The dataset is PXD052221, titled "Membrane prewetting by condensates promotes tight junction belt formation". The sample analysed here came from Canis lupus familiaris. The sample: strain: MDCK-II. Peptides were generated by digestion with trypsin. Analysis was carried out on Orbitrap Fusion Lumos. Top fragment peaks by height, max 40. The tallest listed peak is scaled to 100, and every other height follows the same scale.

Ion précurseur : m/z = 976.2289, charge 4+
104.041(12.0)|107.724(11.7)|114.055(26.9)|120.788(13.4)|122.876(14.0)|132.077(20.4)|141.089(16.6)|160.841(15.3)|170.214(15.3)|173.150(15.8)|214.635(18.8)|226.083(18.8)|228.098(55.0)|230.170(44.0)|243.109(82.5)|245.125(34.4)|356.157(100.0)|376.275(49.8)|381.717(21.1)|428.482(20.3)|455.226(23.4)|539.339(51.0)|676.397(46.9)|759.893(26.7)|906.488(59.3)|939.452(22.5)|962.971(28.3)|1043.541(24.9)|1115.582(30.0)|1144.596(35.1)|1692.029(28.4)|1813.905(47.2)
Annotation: 376.275 (y1+ +K[TMT6plex]), 539.339 (y2+ +Y), 676.397 (y3+ +H), 906.488 (y5+ +TE), 1043.541 (y6+ +H), 1144.596 (y7+ +T), 759.893 (y11++), 939.452 (y14++ +PM[Oxidation]D), 114.055 (b1+ +[Acetyl]-A), 228.098 (b2+ +N), 356.157 (b3+ +Q), 455.226 (b4+ +V), 243.109 (int NQ), 230.170 (cleaved tag)
Best match: [Acetyl]-ANQVNGNAVQLK[TMT6plex]EEEEPM[Oxidation]DTSSVTHTEHYK[TMT6plex]
Confidence: 90%
PTMs: acetylation on the N-terminus, a TMT 6/10/11-plex tag on K12, oxidation on M18 and a TMT 6/10/11-plex tag on K30
Calculated monoisotopic mass: 3900.8842 Da
Error: +0.6 ppm
Matched intensity: 63%
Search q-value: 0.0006
Taxon: Canis lupus
Neutral mass: 3900.886 Da